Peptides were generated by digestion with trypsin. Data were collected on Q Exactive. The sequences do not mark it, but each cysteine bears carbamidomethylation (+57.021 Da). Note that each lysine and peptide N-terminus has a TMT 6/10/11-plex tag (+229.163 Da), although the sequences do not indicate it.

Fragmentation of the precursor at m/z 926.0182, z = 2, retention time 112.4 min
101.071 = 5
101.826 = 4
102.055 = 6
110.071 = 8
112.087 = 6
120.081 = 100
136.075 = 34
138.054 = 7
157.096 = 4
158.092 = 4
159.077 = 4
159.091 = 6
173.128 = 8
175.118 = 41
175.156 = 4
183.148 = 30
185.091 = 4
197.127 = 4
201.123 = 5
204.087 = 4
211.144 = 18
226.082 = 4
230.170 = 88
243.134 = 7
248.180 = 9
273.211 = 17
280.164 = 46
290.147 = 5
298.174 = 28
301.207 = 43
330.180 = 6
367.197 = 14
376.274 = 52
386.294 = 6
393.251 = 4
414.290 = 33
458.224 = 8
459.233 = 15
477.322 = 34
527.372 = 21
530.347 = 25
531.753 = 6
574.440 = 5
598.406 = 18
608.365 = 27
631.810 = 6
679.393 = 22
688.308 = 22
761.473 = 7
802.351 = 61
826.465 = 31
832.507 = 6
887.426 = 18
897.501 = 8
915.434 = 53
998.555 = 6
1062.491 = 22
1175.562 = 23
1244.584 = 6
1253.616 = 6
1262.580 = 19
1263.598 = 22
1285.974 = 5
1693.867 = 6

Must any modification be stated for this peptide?
None.

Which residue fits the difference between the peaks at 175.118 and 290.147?
The separation is 115.029, consistent with aspartate (D) at residue mass 115.027.

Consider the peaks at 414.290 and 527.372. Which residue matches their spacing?
The observed gap, 113.082, agrees with the residue mass of leucine or isoleucine (L/I), 113.084.

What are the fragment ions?
mz,ion
101.071,imm(Q)
112.087,imm(R-17)
120.081,imm(F)
136.075,imm(Y)
158.092,y1-17
175.118,y1
230.170,tag ion
273.211,a1
290.147,y2
301.207,b1
386.294,a2
414.290,b2
527.372,b3
598.406,b4
761.473,b5
832.507,b6
1253.616,y11

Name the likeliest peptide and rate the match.
ALLAYAFALVGNQDR 99%

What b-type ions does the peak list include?
b1, b2, b3, b4, b5 and b6.